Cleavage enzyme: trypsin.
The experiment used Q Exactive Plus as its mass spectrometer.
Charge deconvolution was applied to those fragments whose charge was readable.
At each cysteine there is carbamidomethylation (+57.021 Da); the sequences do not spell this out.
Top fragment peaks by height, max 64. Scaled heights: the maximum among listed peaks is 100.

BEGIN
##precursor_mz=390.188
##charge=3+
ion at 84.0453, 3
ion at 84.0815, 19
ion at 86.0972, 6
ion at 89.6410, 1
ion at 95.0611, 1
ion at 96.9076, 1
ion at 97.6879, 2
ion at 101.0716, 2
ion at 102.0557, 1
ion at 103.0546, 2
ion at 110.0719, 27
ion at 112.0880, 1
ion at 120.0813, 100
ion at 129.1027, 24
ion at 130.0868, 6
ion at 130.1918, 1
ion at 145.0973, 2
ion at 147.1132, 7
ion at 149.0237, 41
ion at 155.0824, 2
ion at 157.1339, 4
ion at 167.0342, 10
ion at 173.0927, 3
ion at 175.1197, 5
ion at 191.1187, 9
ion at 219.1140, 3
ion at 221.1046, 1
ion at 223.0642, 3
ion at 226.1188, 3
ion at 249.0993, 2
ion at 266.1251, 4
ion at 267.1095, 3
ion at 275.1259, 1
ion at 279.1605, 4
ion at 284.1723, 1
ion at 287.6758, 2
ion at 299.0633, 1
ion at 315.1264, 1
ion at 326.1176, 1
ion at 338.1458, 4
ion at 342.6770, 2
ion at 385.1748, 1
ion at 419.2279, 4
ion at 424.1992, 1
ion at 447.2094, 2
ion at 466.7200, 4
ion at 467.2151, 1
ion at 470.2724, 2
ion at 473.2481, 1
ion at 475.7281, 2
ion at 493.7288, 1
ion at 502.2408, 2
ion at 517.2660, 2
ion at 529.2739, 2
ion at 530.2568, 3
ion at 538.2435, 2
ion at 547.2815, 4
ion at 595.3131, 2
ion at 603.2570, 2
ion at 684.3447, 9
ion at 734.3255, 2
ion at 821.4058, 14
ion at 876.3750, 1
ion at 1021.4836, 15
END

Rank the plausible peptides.
FAEHHQTGNK
Chance of being right: 99%

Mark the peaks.
147.1132 y1+ +K
419.2279 y4+ +TGN
547.2815 y5+ +Q
684.3447 y6+ +H
342.6770 y6++
821.4058 y7+ +H
475.7281 y8++ +E
1021.4836 y9+ +A
219.1140 b2+ +FA
129.1027 y1-H2O+
130.0868 y1-NH3+
529.2739 y5-H2O+
530.2568 y5-NH3+
466.7200 y8-H2O++
467.2151 y8-NH3++
502.2408 y9-H2O++
191.1187 a2+
249.0993 internal-EH-H2O
266.1251 internal-HQ
267.1095 internal-EH
275.1259 internal-HH
338.1458 internal-AEH
424.1992 internal-HQTG
84.0453 imm(E-H2O)
84.0815 imm(K-NH3)
101.0716 imm(Q)
102.0557 imm(E)
110.0719 imm(H)
120.0813 imm(F)